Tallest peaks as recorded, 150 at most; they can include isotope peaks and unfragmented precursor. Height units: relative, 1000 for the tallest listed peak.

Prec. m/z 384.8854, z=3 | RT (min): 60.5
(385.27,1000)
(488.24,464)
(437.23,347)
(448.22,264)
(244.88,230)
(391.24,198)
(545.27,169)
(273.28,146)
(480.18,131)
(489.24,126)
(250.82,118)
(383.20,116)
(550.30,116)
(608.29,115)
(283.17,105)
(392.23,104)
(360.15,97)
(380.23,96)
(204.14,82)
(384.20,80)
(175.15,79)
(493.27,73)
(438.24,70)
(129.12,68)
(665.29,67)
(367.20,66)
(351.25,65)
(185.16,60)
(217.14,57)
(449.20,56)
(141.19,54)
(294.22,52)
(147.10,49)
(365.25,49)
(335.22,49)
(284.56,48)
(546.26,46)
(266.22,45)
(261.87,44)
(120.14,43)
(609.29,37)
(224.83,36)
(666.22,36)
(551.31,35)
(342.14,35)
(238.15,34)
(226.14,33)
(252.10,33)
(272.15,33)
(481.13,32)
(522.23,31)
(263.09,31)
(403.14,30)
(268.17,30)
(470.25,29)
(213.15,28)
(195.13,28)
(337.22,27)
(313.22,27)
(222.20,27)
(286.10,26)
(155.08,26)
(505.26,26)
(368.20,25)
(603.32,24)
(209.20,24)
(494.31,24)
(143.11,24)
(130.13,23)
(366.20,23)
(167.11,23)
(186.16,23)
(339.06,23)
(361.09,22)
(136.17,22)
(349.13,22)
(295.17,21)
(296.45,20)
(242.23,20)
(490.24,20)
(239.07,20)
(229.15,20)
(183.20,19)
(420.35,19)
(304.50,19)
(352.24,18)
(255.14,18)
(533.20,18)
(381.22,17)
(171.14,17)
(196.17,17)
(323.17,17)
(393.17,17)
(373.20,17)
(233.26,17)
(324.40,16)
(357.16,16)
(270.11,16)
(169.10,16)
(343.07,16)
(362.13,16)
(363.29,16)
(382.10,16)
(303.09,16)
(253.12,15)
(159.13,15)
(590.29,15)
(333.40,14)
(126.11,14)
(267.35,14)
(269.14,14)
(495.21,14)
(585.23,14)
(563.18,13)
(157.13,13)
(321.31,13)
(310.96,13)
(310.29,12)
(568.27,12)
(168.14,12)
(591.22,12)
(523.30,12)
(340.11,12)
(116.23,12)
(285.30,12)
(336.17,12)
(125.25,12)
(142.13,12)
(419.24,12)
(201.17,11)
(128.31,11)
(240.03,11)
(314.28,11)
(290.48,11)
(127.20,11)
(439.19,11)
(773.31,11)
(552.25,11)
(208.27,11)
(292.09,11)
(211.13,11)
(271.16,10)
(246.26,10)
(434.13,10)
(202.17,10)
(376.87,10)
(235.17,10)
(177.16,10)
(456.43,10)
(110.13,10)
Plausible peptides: {"K[Carbamidomethyl]PPGLDPPFK": "50%", "[Carbamidomethyl]-KPPGLDPPFK": "40%"}
The fragments leave the site open.
Explained peaks under the best match: 120.14 imm(F), 129.12 y1-H2O, 147.10 y1, 244.88 y4++, 283.17 b2, 294.22 y2, 380.23 b3, 381.22 b3 isotope, 391.24 y3, 437.23 b4, 438.24 b4 isotope, 488.24 y4, 489.24 y4 isotope, 550.30 b5, 551.31 b5 isotope, 603.32 y5, 665.29 b6, 666.22 b6 isotope

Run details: The proteins had been digested by trypsin. Fragmentation: HCD. The fragment scans are low resolution (about ±0.5 m/z).